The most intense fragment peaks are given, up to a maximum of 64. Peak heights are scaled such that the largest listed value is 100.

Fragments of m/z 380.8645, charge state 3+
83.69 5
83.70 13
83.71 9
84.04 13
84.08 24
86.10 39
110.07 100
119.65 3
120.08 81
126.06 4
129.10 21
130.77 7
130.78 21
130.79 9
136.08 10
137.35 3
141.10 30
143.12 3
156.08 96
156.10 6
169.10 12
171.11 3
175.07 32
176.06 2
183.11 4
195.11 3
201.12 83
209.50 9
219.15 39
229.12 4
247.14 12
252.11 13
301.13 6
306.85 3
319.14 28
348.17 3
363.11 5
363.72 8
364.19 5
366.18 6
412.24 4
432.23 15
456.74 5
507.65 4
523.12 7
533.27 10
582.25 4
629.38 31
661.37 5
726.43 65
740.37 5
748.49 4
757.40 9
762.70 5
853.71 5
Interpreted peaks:
| m/z | ion |
|---|---|
| 110.07 | imm. H |
| 156.08 | y1 |
| 201.12 | a2 |
| 86.10 | imm. L/I |
| 319.14 | y2 |
| 84.08 | imm. K-NH3 |
| 432.23 | y3 |
| 252.11 | internal-HN |
| 136.08 | imm. Y |
| 533.27 | y4 |
| 757.40 | y6-H2O |
| 366.18 | b3 |
| 301.13 | y2-H2O |
| 456.74 | y7++ |
| 661.37 | y5 |
| 229.12 | b2 |
| 348.17 | b3-H2O |
Ranked matches: {"DIHNKTLYH": "very strong"}
Modifications: none
Chemical formula: C51H77N15O15
Precursor mass error: -0.6 ppm
Matched intensity: 48%
Cleavages seen: 7 of 8
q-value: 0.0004
Taxon: Homo sapiens

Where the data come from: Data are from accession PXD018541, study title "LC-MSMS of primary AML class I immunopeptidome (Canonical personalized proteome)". Species: Homo sapiens. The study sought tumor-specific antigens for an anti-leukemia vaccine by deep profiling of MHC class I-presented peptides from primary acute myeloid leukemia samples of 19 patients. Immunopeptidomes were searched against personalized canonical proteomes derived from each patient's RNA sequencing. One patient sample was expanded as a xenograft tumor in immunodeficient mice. The sample: material: leukemic blasts; clinical group: acute myeloid leukemia; extract: MHC class I peptides. Protease digestion: not performed. Analysis was carried out on Q Exactive HF.